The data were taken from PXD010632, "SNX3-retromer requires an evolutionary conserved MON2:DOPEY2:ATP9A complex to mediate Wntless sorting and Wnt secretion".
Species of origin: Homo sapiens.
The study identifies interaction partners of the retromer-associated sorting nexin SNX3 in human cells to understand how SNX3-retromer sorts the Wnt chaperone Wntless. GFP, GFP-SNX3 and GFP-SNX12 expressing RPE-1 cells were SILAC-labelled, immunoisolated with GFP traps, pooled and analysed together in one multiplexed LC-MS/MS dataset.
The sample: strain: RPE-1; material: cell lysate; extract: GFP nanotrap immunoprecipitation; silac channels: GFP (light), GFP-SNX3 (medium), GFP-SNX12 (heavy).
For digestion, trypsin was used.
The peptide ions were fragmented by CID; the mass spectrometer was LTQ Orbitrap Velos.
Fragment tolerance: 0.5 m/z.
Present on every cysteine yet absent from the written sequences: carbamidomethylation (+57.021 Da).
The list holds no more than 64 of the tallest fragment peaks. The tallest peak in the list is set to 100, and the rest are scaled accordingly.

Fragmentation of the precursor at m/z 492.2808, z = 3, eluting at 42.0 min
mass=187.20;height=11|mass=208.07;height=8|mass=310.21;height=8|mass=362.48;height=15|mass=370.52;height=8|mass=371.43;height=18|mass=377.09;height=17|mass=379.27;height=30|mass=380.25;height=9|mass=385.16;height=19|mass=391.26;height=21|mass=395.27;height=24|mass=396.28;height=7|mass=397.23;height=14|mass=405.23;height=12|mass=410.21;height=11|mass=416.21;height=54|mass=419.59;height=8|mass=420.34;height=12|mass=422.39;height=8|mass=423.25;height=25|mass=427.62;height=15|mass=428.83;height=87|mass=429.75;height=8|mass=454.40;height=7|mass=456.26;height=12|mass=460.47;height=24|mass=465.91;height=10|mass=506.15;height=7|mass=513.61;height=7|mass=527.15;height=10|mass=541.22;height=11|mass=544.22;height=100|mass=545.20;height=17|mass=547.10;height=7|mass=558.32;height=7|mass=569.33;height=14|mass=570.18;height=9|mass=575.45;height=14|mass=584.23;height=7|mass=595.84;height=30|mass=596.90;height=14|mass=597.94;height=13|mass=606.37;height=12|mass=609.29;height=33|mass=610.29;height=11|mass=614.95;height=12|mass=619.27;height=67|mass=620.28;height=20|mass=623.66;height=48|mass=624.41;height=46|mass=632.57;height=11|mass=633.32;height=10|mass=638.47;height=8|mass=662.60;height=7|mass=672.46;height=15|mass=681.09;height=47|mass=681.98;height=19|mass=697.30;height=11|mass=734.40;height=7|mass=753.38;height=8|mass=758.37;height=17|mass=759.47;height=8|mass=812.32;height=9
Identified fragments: y5 = 609.29; y6²⁺ = 371.43; y7²⁺ = 428.83; y10²⁺ = 623.66; y10³⁺ = 416.21; y11²⁺ = 681.09; b5 = 619.27; b5²⁺ = 310.21; b6 = 734.40; y9-H2O²⁺ = 558.32; y5 13C = 610.29; b5 13C = 620.28
Candidates:
1. LDLR[+6.0201]DDK[+4.0251]DTIEK[+4.0251] | 90%
Modified residues: a heavy SILAC label on R4, a SILAC label on K7 and a SILAC label on K12; Elemental formula: C55[13C]6H97[2H]8N17O24; Error: -1.1 ppm; Explained intensity: 34%; Bond coverage: 5 of 11; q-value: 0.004; Observed mass: 1473.821 Da